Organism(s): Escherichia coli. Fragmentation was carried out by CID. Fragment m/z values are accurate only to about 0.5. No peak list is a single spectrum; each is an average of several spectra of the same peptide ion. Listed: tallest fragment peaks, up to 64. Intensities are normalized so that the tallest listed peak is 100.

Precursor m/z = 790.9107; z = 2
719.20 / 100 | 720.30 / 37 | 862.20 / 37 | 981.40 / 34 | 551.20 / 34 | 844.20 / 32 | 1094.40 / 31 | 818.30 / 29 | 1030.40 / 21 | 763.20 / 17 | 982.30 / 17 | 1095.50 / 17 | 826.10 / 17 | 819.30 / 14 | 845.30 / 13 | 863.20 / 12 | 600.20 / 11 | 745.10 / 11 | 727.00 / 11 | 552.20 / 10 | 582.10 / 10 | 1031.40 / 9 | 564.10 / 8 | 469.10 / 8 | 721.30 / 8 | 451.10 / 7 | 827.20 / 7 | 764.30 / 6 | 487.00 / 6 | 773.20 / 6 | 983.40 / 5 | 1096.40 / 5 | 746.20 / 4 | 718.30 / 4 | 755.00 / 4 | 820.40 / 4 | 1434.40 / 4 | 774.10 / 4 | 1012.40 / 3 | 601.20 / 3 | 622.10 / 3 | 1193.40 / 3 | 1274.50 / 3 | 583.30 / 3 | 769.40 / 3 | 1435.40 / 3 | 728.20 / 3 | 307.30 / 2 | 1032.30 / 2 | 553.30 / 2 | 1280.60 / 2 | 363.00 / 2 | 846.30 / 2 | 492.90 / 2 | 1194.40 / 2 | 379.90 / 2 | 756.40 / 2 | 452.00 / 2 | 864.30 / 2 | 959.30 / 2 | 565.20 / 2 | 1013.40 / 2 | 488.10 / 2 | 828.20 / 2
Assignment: GATASVIYVPAPFC(+57.02)K
Conf.: 99%
Modifications: carbamidomethylation on C14
Order not fixed by the main ion series: G1-A2, T3-A4, P12-F13, C14-K15
Marked peaks: 469.10: b6-18, 487.00: b6, 488.10: b6 13C, 551.20: y4, 552.20: y4 13C, 582.10: b7-18, 600.20: b7, 601.20: b7 13C, 622.10: y5, 719.20: y6, 720.30: y6 13C, 727.00: y13(2+), 745.10: b8-18, 746.20: b8-18 13C, 763.20: b8, 764.30: b8 13C, 818.30: y7, 819.30: y7 13C, 862.20: b9, 863.20: b9 13C, 959.30: b10, 981.40: y8, 982.30: y8 13C, 1012.40: b11-18, 1030.40: b11, 1031.40: b11 13C, 1094.40: y9, 1095.50: y9 13C, 1193.40: y10, 1194.40: y10 13C, 1274.50: b13, 1280.60: y11